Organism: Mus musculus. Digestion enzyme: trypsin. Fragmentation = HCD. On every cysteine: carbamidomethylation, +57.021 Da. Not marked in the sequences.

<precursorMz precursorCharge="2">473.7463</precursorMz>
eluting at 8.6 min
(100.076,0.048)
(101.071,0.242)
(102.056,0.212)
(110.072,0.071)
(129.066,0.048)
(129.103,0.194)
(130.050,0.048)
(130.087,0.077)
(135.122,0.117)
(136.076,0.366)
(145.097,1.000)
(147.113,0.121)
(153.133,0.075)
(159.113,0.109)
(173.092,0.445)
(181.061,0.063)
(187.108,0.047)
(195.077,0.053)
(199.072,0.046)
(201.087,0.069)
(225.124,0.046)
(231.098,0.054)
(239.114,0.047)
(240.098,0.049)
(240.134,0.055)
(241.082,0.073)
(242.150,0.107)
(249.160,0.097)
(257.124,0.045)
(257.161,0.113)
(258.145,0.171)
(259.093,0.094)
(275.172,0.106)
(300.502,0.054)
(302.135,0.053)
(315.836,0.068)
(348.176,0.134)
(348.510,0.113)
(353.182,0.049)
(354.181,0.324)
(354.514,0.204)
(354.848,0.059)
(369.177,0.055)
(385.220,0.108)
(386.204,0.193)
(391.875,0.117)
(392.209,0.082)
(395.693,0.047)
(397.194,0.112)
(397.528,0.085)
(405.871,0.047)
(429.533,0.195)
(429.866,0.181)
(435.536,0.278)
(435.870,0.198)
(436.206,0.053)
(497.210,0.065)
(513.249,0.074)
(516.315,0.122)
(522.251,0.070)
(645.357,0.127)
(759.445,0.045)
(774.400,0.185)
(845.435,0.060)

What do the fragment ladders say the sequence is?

The neutral mass of the precursor (m/z 473.7463, 2+) is 945.478 Da.

y ions in order from the C-terminus, measured from water plus a proton (19.018):
y1 147.113: +128.095 = K
y2 275.172: +128.059 = Q
y4 516.315: +241.143 = a mass that would fit L/I + Q
y5 645.357: +129.042 = E
y6 774.400: +129.043 = E
y7 845.435: +71.035 = A
MH+ - last y ion: 101.05 = T

b ladder (N-terminus first), start = proton (1.007):
b2 173.092: +172.085 = a mass that would fit A + T
b3 302.135: +129.043 = E

What the steps support is TAEE<gap 241.143>QK; they leave the rest open.

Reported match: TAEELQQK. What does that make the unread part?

241.143: LQ, 241.143 by calculation
Calculated mass 945.477 Da; observed 945.478 Da.

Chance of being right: 99%
Fragment assignments: Q immonium = 101.071 | E immonium = 102.056 | y(1)-18 = 129.103 | y(1)-17 = 130.087 | a(2) = 145.097 | y(1) = 147.113 | b(2) = 173.092 | y(2)-18 = 257.161 | y(2)-17 = 258.145 | y(2) = 275.172 | b(3) = 302.135 | y(3)-18 = 385.220 | y(3)-17 = 386.204 | y(4) = 516.315 | y(5) = 645.357 | y(6) = 774.400 | y(7) = 845.435